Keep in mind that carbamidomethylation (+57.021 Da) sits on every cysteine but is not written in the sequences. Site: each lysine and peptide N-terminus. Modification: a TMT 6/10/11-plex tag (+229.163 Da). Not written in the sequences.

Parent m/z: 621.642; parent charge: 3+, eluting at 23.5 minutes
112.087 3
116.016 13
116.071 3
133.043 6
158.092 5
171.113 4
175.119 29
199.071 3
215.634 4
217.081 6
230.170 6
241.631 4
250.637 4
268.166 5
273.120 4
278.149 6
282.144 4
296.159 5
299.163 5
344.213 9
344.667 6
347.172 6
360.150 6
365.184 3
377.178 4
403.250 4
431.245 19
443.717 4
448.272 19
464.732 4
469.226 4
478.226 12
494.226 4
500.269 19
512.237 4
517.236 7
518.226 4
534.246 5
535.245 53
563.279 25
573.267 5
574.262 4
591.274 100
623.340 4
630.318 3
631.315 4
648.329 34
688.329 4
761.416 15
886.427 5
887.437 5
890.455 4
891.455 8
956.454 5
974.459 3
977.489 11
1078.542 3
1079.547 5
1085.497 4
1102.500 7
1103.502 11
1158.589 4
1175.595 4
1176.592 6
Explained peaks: [(591.274, "b3+"), (535.245, "y5+"), (648.329, "y6+"), (175.119, "y1+"), (563.279, "a3+"), (431.245, "b2+"), (761.416, "y7+"), (478.226, "y4+"), (977.489, "y9+"), (344.213, "b1+"), (1102.500, "b8+"), (517.236, "y5-H2O+"), (1176.592, "y11+ M+1"), (217.081, "internal SE"), (133.043, "imm. C(cam)"), (230.170, "whole tag"), (278.149, "internal PPT-H2O"), (360.150, "y3-NH3+"), (887.437, "b6+ M+1"), (158.092, "y1-NH3+"), (296.159, "internal PPT"), (886.427, "b6+"), (573.267, "b3-H2O+"), (512.237, "internal PPTSE"), (518.226, "y5-NH3+"), (688.329, "b4+"), (377.178, "y3+"), (890.455, "y8+"), (1175.595, "y11+"), (273.120, "y2-NH3+"), (403.250, "a2+"), (171.113, "internal LG"), (199.071, "internal SE-H2O"), (112.087, "imm. R-NH3"), (1078.542, "y10+"), (630.318, "y6-H2O+")]
Candidate sequences:
  NSCPPTSELLGTSDR	99%
Calculated monoisotopic mass: 1861.9043 Da
Intensity explained: 72%
Backbone bonds with an ion: 13 of 14
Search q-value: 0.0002
From protein: Glutathione peroxidase 3 (GPX3, P22352)
Residues: 154-168
Species: Homo sapiens
Observed mass: 1861.904 Da
Order not shown by the fragments: S13-D14

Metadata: The sample originates from Homo sapiens. Sample details: material: vitreous humor. Digestion was done with trypsin. Acquired on Orbitrap Exploris 480 with HCD.